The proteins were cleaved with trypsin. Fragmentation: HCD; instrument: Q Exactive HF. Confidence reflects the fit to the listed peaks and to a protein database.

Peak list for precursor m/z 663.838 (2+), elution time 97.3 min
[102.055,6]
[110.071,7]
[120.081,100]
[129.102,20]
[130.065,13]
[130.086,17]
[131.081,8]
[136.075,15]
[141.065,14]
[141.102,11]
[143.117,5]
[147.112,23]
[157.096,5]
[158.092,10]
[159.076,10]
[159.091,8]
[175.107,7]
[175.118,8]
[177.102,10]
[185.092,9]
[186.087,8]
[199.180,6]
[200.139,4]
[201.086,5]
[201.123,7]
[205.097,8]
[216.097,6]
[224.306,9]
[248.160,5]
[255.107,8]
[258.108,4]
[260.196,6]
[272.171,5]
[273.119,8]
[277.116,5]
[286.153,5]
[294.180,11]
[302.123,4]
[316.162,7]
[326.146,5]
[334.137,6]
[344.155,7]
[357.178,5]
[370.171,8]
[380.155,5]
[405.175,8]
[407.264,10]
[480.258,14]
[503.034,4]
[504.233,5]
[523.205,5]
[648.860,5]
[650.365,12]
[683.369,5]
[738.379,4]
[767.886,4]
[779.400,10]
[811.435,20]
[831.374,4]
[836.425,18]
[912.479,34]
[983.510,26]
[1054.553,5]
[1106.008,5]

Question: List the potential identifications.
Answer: GTNAATGAFEFIK, 0.99

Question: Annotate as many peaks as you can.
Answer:
102.055 E immonium
120.081 F immonium
129.102 y1-H2O
130.086 y1-NH3
131.081 a2
141.065 b2-H2O
147.112 y1
158.092 int(NA-CO)
159.076 b2
186.087 int(NA)
216.097 int(TN)
255.107 b3-H2O
260.196 y2
273.119 b3
277.116 int(FE)
316.162 a4
326.146 b4-H2O
344.155 b4
405.175 int(GAFE)
407.264 y3
683.369 y5
811.435 y7
912.479 y8
983.510 y9
1054.553 y10

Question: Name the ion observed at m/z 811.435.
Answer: m/z 811.435, ion y7, the last 7 residues (GAFEFIK), charge 1+.

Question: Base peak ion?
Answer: m/z 120.081 represents F immonium, namely the immonium ion of phenylalanine.